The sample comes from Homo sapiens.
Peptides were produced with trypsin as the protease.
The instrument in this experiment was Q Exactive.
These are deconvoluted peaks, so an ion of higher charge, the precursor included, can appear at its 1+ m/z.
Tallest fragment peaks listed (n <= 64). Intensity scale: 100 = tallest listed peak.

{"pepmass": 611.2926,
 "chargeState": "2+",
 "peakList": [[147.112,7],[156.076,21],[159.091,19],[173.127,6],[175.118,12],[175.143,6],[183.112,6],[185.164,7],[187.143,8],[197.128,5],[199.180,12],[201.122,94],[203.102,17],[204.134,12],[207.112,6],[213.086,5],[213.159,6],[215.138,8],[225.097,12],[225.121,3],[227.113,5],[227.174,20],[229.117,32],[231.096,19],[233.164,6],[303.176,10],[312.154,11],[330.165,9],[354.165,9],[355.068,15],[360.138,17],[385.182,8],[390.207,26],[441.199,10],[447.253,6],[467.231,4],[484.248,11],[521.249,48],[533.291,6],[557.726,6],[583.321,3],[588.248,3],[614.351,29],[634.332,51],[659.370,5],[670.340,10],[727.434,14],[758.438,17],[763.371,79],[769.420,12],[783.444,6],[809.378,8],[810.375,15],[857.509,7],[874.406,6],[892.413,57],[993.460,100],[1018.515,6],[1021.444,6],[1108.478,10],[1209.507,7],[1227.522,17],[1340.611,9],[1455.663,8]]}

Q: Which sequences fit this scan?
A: {"DITEEIMSGAR": "99%"}

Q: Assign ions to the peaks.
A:
m/z 993.460: y9
m/z 201.122: a2
m/z 763.371: y7
m/z 892.413: y8
m/z 634.332: y6
m/z 521.249: y5
m/z 229.117: b2
m/z 390.207: y4
m/z 231.096: TE internal
m/z 360.138: TEE internal
m/z 203.102: TE-CO internal
m/z 175.118: y1
m/z 312.154: b3-H2O
m/z 303.176: y3
m/z 441.199: b4-H2O
m/z 330.165: b3
m/z 187.143: IT-CO internal
m/z 215.138: IT internal
m/z 874.406: y8-H2O
m/z 197.128: IT-H2O internal
m/z 213.086: TE-H2O internal
m/z 588.248: b5

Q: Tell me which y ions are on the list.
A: y1, y3, y4, y5, y6, y7, y8 and y9.

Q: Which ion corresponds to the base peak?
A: The peak at m/z 993.460 is the ion y9, which here means the last 9 residues (TEEIMSGAR), charge 1+.